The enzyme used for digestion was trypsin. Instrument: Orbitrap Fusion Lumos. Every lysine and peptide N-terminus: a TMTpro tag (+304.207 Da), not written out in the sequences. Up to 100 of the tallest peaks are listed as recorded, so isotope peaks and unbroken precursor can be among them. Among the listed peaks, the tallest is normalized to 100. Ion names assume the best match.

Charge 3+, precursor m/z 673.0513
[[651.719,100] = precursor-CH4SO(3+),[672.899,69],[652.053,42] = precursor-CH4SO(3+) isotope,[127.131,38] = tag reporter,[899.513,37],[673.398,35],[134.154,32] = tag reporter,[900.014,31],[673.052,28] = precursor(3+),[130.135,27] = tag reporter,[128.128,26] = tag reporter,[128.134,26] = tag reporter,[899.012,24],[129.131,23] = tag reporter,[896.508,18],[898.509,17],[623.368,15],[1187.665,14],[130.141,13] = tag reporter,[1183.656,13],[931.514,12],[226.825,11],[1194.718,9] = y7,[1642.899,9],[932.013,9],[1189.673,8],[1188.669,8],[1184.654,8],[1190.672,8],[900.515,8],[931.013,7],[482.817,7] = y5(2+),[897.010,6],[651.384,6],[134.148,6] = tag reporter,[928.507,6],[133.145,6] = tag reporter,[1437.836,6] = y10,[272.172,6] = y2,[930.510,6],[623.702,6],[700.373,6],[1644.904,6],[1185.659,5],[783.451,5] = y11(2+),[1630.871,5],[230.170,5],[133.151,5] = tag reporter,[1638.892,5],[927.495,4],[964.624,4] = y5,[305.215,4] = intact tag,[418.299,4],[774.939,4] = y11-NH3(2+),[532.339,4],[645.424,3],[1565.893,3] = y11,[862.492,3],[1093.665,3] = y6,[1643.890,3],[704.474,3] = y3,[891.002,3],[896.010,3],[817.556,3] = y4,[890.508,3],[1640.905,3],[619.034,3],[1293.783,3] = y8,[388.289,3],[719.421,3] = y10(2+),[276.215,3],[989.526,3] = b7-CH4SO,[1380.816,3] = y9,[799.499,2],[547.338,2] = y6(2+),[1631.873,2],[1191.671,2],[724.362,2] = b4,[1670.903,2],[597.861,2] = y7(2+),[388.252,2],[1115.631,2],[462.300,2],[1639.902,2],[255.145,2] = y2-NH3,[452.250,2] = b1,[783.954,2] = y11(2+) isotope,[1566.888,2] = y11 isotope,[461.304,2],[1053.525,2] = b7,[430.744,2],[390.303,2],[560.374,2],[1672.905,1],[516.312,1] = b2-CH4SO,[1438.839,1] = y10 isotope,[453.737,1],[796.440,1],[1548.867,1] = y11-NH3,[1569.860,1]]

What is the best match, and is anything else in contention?
M(+15.99)QGSVTEFLKPR - very high
Likely co-fragmented peptide: LNLPGVANSR, charge 2, m/z 672.90; its peaks: b2 532.339, b3 645.424, y7 700.373, b5 799.499, y9 927.495